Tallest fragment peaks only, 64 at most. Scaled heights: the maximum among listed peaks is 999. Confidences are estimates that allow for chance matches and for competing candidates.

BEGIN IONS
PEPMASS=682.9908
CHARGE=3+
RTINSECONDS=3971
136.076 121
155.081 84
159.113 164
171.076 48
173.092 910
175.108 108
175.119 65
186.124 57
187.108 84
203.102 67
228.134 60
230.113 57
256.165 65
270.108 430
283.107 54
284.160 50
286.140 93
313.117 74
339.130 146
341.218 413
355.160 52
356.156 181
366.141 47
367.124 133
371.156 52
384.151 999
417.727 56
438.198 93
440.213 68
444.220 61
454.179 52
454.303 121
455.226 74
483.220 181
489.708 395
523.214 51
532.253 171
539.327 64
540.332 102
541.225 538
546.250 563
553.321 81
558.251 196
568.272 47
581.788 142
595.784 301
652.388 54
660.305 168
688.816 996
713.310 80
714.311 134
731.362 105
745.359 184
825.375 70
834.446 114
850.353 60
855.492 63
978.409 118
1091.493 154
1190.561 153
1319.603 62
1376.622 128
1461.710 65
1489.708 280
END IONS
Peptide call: SVEMHHEQLVEGLPGDNVG
Match confidence: firm
Mods: none; Molecular formula: C86H135N25O31S; Calculated monoisotopic mass: 2045.9477 Da; Cleavages seen: 9 of 18; Neutral mass: 2045.951 Da; Specificity: one end was not made by the enzyme; Order taken from the database: S1-V2, E3-E7, P14-N17, V18-G19
Peak annotations: internal PG 155.081; a2 159.113; y2 175.108; b2 187.108; internal PGD 270.108; internal VEG 286.140; internal QLV 341.218; internal PGDN 384.151; internal PGDNV 483.220; b8^2 489.708; y6-17 541.225; b9^2 546.250; y6 558.251; b10^2 595.784; b11^2 660.305; b12^2 688.816; b13^2 745.359; b7 850.353; b8 978.409; b9 1091.493; b10 1190.561; b11 1319.603; b12 1376.622; a13 1461.710; b13 1489.708

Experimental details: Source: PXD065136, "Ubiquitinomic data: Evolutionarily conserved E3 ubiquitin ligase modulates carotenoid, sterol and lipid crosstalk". Organism of origin: Phaffia rhodozyma. Proteins were extracted from 12 h cultures in urea buffer, alkylated with iodoacetamide, digested with trypsin and desalted on C18. K-ε-GG peptides were enriched by antibody. Analysis used nanoLC C18 on a Q Exactive HF-X in positive mode, DDA top20 with HCD. Recorded for this sample: strain: CBS 6938; genotype: wild type; material: cells; time: 12 h culture; extract: K-ε-GG ubiquitin remnant peptide enrichment. Digestion: trypsin. Instrument = Q Exactive HF-X; fragmentation = HCD.